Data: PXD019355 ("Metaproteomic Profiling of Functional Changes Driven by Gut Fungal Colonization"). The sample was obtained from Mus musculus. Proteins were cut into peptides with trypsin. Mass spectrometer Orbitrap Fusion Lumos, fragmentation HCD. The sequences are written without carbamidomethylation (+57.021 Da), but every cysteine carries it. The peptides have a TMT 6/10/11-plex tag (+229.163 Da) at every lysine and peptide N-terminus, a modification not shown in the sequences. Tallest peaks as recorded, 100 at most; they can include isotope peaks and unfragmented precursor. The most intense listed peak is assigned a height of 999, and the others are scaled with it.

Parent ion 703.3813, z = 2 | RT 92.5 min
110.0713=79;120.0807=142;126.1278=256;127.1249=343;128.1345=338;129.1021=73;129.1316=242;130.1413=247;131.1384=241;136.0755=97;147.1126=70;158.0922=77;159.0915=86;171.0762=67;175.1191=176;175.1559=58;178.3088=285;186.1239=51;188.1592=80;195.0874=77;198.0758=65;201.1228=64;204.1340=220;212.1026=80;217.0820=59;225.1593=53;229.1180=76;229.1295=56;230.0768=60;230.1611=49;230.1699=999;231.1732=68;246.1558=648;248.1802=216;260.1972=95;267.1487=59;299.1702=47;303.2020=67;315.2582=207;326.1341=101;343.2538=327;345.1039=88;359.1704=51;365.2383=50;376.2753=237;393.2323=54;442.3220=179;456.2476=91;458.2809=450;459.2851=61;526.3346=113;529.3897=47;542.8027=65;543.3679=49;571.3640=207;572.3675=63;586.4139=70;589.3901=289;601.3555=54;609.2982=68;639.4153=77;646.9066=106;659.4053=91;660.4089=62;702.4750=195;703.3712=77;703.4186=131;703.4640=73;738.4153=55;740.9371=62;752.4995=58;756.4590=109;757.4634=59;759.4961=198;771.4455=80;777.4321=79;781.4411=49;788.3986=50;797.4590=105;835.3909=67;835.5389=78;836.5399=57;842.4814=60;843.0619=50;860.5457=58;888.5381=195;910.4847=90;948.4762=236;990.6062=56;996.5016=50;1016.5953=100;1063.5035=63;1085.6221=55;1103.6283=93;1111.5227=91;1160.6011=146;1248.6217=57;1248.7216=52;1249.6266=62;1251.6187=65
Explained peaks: 175.1191 is y1, 246.1558 is y2, 609.2982 is y5, 835.3909 is y7, 948.4762 is y8, 1063.5035 is y9, 343.2538 is b1, 458.2809 is b2, 571.3640 is b3, 797.4590 is b5, 1160.6011 is b8, 158.0922 is y1-17, 229.1295 is y2-17, 315.2582 is a1, 543.3679 is a3, 120.0807 is immonium F, 230.1699 is intact tag, 126.1278 is tag reporter, 127.1249 is tag reporter, 128.1345 is tag reporter, 129.1316 is tag reporter, 130.1413 is tag reporter, 131.1384 is tag reporter, 231.1732 is intact tag iso1, 459.2851 is b2 iso1, 572.3675 is b3 iso1
Possible sequences:
1. IDLPETFDAR [near certain]
Modifications: only the fixed ones | Monoisotopic mass: 1404.7452 Da | Precursor mass error: +2.0 ppm | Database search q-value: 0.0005 | Specificity: one end was not made by the enzyme